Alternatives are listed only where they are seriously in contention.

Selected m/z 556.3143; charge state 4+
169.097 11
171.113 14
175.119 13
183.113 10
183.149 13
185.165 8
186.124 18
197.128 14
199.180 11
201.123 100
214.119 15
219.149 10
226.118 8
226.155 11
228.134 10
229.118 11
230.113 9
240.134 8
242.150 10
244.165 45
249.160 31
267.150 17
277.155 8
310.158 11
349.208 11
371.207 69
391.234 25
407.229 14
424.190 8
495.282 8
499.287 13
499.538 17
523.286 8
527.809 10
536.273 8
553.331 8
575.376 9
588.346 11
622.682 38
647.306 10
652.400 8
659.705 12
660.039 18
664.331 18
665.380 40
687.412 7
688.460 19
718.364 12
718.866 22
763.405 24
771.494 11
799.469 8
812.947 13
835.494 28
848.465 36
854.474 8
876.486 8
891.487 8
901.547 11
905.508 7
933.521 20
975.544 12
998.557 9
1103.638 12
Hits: {"DIKGLAVARLYMKVQEYPK": "secure"}
Modifications: none
Precursor mass error: -0.5 ppm
Matched intensity: 41%
Protein match: E3 SUMO-protein ligase RanBP2 (Nup358, A0A0B4K7J2)
Protein's organism: Drosophila melanogaster
Order taken from the database: D1-I2, G4-L5, V7-M12, P18-K19
Identified fragments:
169.097 11 ?
171.113 14 ?
175.119 13 ?
183.113 10 ?
183.149 13 ?
185.165 8 ?
186.124 18 ?
197.128 14 ?
199.180 11 ?
201.123 100 a2+
214.119 15 ?
219.149 10 ?
226.118 8 ?
226.155 11 y2-H2O+
228.134 10 ?
229.118 11 b2+
230.113 9 ?
240.134 8 ?
242.150 10 int. GLA
244.165 45 y2+
249.160 31 ?
267.150 17 ?
277.155 8 ?
310.158 11 ?
349.208 11 ?
371.207 69 ?
391.234 25 ?
407.229 14 y3+
424.190 8 ?
495.282 8 ?
499.287 13 y17++++
499.538 17 y17++++ isotope
523.286 8 ?
527.809 10 ?
536.273 8 y4+
553.331 8 ?
575.376 9 ?
588.346 11 ?
622.682 38 y16+++
647.306 10 y5-NH3+
652.400 8 ?
659.705 12 ?
660.039 18 ?
664.331 18 y5+
665.380 40 y17+++
687.412 7 ?
688.460 19 ?
718.364 12 ?
718.866 22 ?
763.405 24 y6+
771.494 11 ?
799.469 8 ?
812.947 13 y13++
835.494 28 ?
848.465 36 y14++
854.474 8 ?
876.486 8 ?
891.487 8 y7+
901.547 11 ?
905.508 7 ?
933.521 20 y16++
975.544 12 ?
998.557 9 ?
1103.638 12 ?

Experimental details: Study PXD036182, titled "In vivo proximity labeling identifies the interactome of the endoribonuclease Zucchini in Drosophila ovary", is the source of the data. The biological material was derived from Drosophila melanogaster. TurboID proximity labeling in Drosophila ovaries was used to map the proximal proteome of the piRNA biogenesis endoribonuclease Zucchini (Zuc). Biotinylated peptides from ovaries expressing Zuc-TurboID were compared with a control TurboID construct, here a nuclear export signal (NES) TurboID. Sample conditions: material: ovary; genotype: transgenic Zucchini-TurboID; treatment: bait: Zucchini-TurboID; extract: streptavidin-enriched biotinylated peptides. The proteins had been digested by trypsin. Spectra were acquired by HCD fragmentation; the instrument was Orbitrap Eclipse.